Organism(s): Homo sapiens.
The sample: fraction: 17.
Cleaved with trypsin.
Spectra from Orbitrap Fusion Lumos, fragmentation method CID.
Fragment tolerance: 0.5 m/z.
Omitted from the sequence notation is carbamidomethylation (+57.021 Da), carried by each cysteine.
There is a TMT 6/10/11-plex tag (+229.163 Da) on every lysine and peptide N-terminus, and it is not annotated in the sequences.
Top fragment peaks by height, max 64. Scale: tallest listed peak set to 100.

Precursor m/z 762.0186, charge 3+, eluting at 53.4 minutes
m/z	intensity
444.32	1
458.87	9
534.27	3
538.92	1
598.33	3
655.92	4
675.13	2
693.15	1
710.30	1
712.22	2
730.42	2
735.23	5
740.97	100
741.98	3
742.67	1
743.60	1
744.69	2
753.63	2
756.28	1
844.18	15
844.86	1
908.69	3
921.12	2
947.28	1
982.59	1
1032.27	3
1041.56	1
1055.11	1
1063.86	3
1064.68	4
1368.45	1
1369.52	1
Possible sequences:
* VDKDCAYCTDEM[Oxidation]FR, near certain
PTMs: oxidation on M12
Chemical formula: C90[13C]8H152N22[15N]2O32S3
Calculated monoisotopic mass: 2283.0376 Da
Precursor mass error: -1.6 ppm
Share of listed intensity explained: 19%
Bond coverage: 4 of 13
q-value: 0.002
Residues whose order the peaks leave open: V1-D4, C5-Y7, C8-D10, M12-R14
Peaks accounted for:
458.87  b4++
598.33  y4
655.92  b7++
844.18  b10++
908.69  b11++